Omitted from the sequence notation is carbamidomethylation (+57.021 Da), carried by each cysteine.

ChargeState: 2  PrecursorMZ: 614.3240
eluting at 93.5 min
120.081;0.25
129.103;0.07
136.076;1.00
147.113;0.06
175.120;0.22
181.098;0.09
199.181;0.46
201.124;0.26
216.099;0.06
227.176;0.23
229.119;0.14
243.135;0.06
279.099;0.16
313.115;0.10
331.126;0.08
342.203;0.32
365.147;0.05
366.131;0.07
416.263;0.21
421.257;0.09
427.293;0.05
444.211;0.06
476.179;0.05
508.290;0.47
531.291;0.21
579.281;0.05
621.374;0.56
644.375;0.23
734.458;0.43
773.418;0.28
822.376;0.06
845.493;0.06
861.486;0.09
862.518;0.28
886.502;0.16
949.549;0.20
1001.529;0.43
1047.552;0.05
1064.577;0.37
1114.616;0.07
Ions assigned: y1 at 175.120, y3 at 421.257, y4 at 508.290, y5 at 621.374, y6 at 734.458, y7 at 862.518, y8 at 949.549, y9 at 1064.577, b2 at 279.099, b3 at 366.131, y7-NH3 at 845.493, y9-NH3 at 1047.552, b4-H2O at 476.179, internal LL-CO at 199.181, internal LS at 201.124, internal SQ at 216.099, internal LL at 227.176, internal N(deam)SQ-H2O at 313.115, internal N(deam)SQ at 331.126, internal N(deam)SQL at 444.211, Imm-F at 120.081, Imm-Y at 136.076
Candidate sequences:
1. YN(deam)SQLLSFVR - firm
Chemical formula: C56H86N14O17 | Precursor mass error: +3.2 ppm | Bonds covered: 8 of 9 | From protein: Transferrin receptor protein 1 (TFRC, P02786) | Protein's organism: Homo sapiens | Precursor neutral mass: 1226.633 Da | Order not shown by the fragments: F8-V9

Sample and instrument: The biological source of the sample is Homo sapiens. Sample conditions: strain: A375 melanoma cell line; material: cells; extract: streptavidin enrichment of biotinylated proteins. Protease used: trypsin. MS/MS on Q Exactive, fragmentation by HCD.